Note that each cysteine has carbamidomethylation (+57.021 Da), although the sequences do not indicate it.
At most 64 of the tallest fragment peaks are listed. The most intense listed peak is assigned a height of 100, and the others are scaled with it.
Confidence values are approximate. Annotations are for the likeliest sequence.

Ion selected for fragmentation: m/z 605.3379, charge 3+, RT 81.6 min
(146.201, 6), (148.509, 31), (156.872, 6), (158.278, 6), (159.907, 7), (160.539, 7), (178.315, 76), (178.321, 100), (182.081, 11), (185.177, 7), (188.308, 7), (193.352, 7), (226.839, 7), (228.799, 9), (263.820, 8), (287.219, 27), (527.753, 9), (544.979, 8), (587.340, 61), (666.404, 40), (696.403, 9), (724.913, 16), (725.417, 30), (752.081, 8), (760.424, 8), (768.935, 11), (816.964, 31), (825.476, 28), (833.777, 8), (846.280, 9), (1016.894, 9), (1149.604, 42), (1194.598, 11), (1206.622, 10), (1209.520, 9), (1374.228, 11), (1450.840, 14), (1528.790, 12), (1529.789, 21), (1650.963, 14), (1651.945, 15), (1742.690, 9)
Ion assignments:
- y1, 182.081
- c2, 287.219
- c6, 666.404
- c13²⁺, 725.417
- b14²⁺, 760.424
- c14²⁺, 768.935
- b15²⁺, 816.964
- c15²⁺, 825.476
- z10, 1149.604
- z11, 1206.622
- z14, 1528.790
- z14+H, 1529.789
Call: IRQPPGKGLEWIGSIY [strong, 90%]
Modifications: none | Chemical formula: C85H132N22O22 | Error: +1.8 ppm | Share of listed intensity explained: 35% | Bonds covered: 6 of 15 | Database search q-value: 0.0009 | Neutral mass: 1812.992 Da | Order not shown by the fragments: I1-R2, Q3-P5, K7-G13

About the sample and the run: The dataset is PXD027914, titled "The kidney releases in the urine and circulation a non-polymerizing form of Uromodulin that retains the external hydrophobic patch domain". The sample was sourced from Homo sapiens. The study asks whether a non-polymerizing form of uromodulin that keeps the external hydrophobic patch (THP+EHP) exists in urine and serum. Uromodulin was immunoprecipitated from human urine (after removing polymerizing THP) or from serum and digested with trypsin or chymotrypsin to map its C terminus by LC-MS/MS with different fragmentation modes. Experimental condition: method: Orbitrap Fusion Lumos, chymotrypsin digest, EThcD. Digested with chymotrypsin. Peptide fragmentation: EThcD.